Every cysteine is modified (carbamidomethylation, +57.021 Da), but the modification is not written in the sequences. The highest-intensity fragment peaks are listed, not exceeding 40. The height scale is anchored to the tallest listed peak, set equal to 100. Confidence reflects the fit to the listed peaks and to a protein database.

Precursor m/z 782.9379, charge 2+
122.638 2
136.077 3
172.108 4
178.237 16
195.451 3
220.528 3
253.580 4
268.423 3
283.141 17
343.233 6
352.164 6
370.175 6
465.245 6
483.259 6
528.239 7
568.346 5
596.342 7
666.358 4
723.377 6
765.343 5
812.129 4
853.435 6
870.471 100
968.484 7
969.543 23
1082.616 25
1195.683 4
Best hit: PGQSLLVPTNNTPVK
Match confidence: 90%
Could also be: none in contention
Chemical formula: C69H117N19O22
Monoisotopic mass: 1563.8621 Da
Share of listed intensity explained: 77%
Bond coverage: 6 of 14
Organism: Trichoplusia ni
Order not shown by the fragments: P1-Q3, P8-T12, P13-K15
Ion assignments: 283.14 is b3, 343.23 is y3, 352.16 is b4-H2O, 370.18 is b4, 465.25 is b5-H2O, 483.26 is b5, 528.24 is internal-PTNNT, 568.35 is a6, 596.34 is b6, 853.44 is y8-NH3, 870.47 is y8, 969.54 is y9, 1082.62 is y10, 1195.68 is y11

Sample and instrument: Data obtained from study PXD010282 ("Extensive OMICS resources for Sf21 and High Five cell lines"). Species listed for the study: Spodoptera frugiperda and Trichoplusia ni. Conditions of this sample: strain: High Five; material: cells; extract: tryptic peptides, high pH reversed-phase prefractionated; method: MaxQuant Andromeda peak list, HCD FTMS. Cleavage enzyme: trypsin. Where isotope peaks gave a fragment's charge, it was converted to its singly charged m/z.